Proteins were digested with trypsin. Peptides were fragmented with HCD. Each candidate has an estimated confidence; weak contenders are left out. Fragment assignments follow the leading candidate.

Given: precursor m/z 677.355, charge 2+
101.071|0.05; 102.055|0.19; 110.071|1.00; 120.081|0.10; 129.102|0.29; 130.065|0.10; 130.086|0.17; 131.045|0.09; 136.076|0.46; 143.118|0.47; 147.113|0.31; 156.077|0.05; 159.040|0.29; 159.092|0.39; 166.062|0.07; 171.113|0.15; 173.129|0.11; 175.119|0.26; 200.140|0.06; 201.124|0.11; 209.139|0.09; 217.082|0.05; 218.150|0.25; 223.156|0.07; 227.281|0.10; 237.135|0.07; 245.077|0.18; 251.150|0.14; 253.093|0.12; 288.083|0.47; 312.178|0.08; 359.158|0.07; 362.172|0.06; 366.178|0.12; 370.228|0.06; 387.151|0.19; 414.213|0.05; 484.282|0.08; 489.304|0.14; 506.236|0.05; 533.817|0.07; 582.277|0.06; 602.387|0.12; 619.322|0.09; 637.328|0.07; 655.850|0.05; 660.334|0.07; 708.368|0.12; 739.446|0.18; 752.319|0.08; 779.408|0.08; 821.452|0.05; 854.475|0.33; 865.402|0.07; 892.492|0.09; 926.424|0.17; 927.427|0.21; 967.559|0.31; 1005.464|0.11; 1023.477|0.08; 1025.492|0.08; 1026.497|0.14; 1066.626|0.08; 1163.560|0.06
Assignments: y1 at 147.11 | y2 at 218.15 | y5 at 489.30 | y6 at 602.39 | y7 at 739.45 | y7^2 at 370.23 | y8 at 854.48 | y9 at 967.56 | y9^2 at 484.28 | y10 at 1066.63 | y10^2 at 533.82 | b1 at 159.04 | b2 at 288.08 | b3 at 387.15 | b6 at 752.32 | b7 at 865.40 | b9 at 1023.48 | y1-H2O at 129.10 | y1-NH3 at 130.09 | y2-H2O at 200.14 | y2-NH3 at 201.12 | b9-H2O at 1005.46 | a1 at 131.05 | a3 at 359.16 | internal LG-CO at 143.12 | internal LG at 171.11 | internal HL-CO at 223.16 | internal HL at 251.15 | internal DH at 253.09 | internal IDH at 366.18 | Imm-E at 102.06 | Imm-H at 110.07
Possible identities:
1. [Carbamyl]-DEVIDHLGTIAK, 85%
2. something unlisted, 15%
Molecular formula: C58H96N16O21 | Share of listed intensity explained: 63% | Bonds covered: 10 of 11 | Neutral mass: 1352.695 Da